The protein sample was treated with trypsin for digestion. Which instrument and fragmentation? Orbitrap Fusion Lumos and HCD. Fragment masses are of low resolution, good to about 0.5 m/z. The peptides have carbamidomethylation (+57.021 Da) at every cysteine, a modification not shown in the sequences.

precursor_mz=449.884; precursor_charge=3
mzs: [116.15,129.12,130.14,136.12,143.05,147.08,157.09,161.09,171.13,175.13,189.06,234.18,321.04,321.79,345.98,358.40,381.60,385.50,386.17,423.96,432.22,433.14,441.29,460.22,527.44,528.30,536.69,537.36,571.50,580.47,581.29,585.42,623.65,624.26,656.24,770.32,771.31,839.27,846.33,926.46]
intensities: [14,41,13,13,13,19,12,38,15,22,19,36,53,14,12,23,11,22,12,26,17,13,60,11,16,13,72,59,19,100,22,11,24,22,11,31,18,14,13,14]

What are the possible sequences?
TSSPETREPESK
Confidence: confident
Close rivals: none in contention

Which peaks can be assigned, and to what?
y1-H2O+ = 129.12, y1+ = 147.08, a2+ = 161.09, b2-H2O+ = 171.13, b2+ = 189.06, y2+ = 234.18, y9+++ = 358.40, y7++ = 423.96, y4+ = 460.22, y9++ = 536.69, y10++ = 580.47, y11++ = 623.65, y7+ = 846.33